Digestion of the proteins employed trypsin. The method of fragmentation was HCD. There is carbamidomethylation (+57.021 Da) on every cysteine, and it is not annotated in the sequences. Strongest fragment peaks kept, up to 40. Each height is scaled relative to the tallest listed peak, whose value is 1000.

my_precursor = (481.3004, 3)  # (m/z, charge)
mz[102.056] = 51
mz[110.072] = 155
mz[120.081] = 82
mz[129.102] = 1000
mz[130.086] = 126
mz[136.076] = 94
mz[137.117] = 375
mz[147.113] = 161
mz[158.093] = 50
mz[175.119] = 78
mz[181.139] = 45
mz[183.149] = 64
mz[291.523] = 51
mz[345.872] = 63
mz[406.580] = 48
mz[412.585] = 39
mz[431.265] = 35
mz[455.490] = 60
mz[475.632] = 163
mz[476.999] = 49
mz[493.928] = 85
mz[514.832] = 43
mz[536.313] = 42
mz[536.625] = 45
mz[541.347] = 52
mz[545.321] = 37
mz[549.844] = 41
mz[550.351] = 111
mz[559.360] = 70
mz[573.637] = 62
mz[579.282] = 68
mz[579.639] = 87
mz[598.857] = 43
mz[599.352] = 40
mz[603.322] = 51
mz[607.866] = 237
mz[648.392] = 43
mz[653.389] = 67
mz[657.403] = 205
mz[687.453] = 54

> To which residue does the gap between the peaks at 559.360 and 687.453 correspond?
For a gap of 128.093, the match is lysine (K), with residue mass 128.095.

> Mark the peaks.
147.113	y1
431.265	y4
559.360	y5
687.453	y6
514.832	y10²⁺
550.351	y11²⁺
607.866	y12²⁺
657.403	y13²⁺
648.392	b13²⁺
129.102	y1-H2O
130.086	y1-NH3
598.857	y12-H2O²⁺
599.352	y12-NH3²⁺
475.632	parent-NH3³⁺

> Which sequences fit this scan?
- KVDAGGKVKKGNLK, probability 99%

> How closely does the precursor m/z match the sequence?
The theoretical value, m/z 481.2998, yields a relative error of +1.2 ppm.